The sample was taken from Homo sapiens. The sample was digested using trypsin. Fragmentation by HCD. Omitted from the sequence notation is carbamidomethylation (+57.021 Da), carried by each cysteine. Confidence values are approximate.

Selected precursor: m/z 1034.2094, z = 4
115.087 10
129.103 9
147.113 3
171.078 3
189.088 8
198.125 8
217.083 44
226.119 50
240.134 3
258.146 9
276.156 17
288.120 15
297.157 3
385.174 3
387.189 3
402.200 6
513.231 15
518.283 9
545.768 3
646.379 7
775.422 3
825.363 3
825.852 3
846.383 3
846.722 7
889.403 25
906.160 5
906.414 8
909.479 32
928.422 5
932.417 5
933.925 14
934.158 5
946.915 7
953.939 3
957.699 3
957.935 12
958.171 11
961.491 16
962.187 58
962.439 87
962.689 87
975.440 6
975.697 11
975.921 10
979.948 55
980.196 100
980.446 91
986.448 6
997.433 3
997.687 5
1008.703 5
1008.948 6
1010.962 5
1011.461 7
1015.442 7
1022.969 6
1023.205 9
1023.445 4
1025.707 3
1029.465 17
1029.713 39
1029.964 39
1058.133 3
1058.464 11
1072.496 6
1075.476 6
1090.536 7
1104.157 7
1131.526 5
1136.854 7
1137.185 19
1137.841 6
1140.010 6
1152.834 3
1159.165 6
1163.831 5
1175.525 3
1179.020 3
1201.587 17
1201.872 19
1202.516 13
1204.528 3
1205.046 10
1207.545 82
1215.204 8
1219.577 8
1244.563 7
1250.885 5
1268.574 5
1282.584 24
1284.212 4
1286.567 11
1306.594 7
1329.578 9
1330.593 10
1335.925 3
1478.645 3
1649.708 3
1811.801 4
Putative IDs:
1. TDAPQ[+0.9840]PDVKEEEEEKEEEKDKGDEEEEGEEKLEEK [0.55]
2. TDAPQPDVKEEEEEKEEEKDKGDEEEEGEEKLEEK with an M+1 precursor [0.45]
A deamidated peptide is hard to tell from a heavier isotope of the unmodified one.
Protein: Calnexin (CANX, P27824)
Organism: Homo sapiens
Fragment ions (top candidate):
ion	m/z
y1+	147.113
y2+	276.156
y4+	518.283
y5+	646.379
y6+	775.422
y8+	961.491
y9+	1090.536
y9++	545.768
y10+	1219.577
y14+	1649.708
y15++	889.403
y16++	946.915
y17++	1010.962
y18++	1075.476
y19++	1140.010
y20++	1204.528
y21++	1268.574
y28+++	1136.854
y30+++	1207.545
y33+++	1306.594
y33++++	980.196
y34++++	1008.948
b2+	217.083
b3+	288.120
b4+	385.174
b8+	825.363
b16++	928.422
b20++	1179.020
b26+++	1015.442
b27+++	1058.464
y1-H2O+	129.103
y2-H2O+	258.146
y3-H2O+	387.189
y11-H2O+	1330.593
a2+	189.088
parent-H2O++++	1029.713
parent-NH3++++	1029.964
y33++++ M+1	980.446
y17++ M+1	1011.461
y28+++ M+1	1137.185